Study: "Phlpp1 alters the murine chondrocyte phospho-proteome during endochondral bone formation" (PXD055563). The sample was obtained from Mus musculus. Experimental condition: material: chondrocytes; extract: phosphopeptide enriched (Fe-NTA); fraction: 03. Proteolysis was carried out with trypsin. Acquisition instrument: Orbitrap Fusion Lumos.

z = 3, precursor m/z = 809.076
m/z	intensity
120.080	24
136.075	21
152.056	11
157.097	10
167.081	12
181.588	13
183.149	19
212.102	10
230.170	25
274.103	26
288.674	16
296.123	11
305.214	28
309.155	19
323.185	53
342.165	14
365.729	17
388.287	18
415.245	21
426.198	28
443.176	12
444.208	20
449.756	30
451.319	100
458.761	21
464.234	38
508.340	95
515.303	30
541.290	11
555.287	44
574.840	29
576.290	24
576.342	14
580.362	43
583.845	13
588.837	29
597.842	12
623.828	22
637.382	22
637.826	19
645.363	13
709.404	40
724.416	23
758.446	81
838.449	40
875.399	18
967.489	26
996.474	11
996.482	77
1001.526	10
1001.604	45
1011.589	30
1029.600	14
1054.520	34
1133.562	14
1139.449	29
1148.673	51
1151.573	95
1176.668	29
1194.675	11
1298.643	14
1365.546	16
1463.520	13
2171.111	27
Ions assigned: F immonium = 120.080 | b2^2+ = 288.674 | tag ion = 305.214 | b3-H3PO4^2+ = 323.185 | b5-H3PO4^2+ = 415.245 | internal-PSEE = 443.176 | y1 = 451.319 | b6-H3PO4^2+ = 458.761 | b5^2+ = 464.234 | b7-H3PO4^2+ = 515.303 | b7-H2O^2+ = 555.287 | y7^2+ = 576.290 | b2 = 576.342 | y2 = 580.362 | b8-H3PO4^2+ = 588.837 | b8^2+ = 637.826 | b3-H3PO4 = 645.363 | y3 = 709.404 | b4-H3PO4 = 758.446 | y4 = 838.449 | y5 = 967.489 | b6-H2O = 996.482 | b7-H3PO4 = 1029.600 | y6 = 1054.520 | y7-H2O = 1133.562 | y7 = 1151.573 | b8-H3PO4 = 1176.668 | y8 = 1298.643
Peptide matches:
  [TMTpro]-RDS[Phospho]LASLFPSEEEEK[TMTpro] (prob. 0.99)
PTMs: a TMTpro tag on the N-terminus, phosphorylation on S3 and a TMTpro tag on K15; Formula: C90[13C]14H168N21[15N]4O38P; Bonds covered: 10 of 14; Neutral mass: 2424.206 Da; Residues the ladder does not order: R1-D2, S3-A5, S6-L7